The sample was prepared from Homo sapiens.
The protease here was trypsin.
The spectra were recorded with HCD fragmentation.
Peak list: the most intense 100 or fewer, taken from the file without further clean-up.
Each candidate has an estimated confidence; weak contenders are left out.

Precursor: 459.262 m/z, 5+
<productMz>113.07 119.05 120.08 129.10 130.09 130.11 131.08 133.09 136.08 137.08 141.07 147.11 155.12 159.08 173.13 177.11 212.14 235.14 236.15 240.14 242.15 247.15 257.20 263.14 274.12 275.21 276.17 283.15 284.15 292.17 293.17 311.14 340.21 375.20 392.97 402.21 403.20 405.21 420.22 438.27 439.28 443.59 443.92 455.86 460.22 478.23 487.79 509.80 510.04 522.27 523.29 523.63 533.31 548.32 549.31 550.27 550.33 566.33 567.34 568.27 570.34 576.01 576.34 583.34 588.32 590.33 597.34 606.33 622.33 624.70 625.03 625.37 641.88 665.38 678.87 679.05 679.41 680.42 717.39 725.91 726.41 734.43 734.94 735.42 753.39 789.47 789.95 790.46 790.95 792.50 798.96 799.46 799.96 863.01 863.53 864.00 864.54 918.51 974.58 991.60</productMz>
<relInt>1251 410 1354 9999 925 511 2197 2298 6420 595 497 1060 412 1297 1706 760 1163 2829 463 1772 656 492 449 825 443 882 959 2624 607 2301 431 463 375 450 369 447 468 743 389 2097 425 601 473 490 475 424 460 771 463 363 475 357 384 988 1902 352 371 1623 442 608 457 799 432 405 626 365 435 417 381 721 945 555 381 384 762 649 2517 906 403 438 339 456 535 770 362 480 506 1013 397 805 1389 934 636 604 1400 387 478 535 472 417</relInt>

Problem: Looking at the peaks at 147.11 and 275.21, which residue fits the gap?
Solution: Gap of 128.10 observed, consistent with residue mass 128.09 for lysine (K).

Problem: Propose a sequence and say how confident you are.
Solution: {"GTVYFKEGKYKQALLQYKK": "99%"}

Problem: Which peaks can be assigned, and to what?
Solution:
120.08,imm F
129.10,y1-H2O
130.09,y1-NH3
130.11,y1-H2O M+1
131.08,a2
136.08,imm Y
137.08,imm Y M+1
141.07,b2-H2O
147.11,y1
159.08,b2
235.14,VY-CO internal
236.15,VY-CO internal M+1
240.14,b3-H2O
242.15,LQ internal
257.20,y2-H2O
263.14,VY internal
275.21,y2
276.17,FK internal
283.15,YF-CO internal
284.15,YF-CO internal M+1
292.17,KY internal
293.17,KY internal M+1
311.14,YF internal
340.21,y5++
403.20,b4-H2O
405.21,FKE internal
438.27,y3
455.86,parent-NH3^5
478.23,EGKY internal
487.79,y8-NH3++
548.32,y4-H2O
549.31,y4-NH3
550.27,b5-H2O
566.33,y4
567.34,y4 M+1
568.27,b5
624.70,y15+++
625.03,y15+++ M+1
625.37,y15+++ M+2
641.88,y10++
679.05,y16+++
679.41,y5
734.43,y12++
734.94,y12++ M+1
789.95,y13-H2O++
790.46,y13-NH3++
790.95,y13-NH3++ M+1
792.50,y6
798.96,y13++
799.46,y13++ M+1
799.96,y13++ M+2
863.01,y14++
863.53,y7
974.58,y8-NH3
991.60,y8

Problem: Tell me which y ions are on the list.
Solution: y1, y2, y3, y4, y5, y6, y7, y8, y10, y12, y13, y14, y15 and y16.

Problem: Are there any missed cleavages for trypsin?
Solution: missed=4; after K6, K9, K11 and K18.

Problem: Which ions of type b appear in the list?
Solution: b2 and b5.

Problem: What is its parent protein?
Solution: Peptidyl-prolyl cis-trans isomerase FKBP4 (FKBP4, Q02790), residues 277 to 295.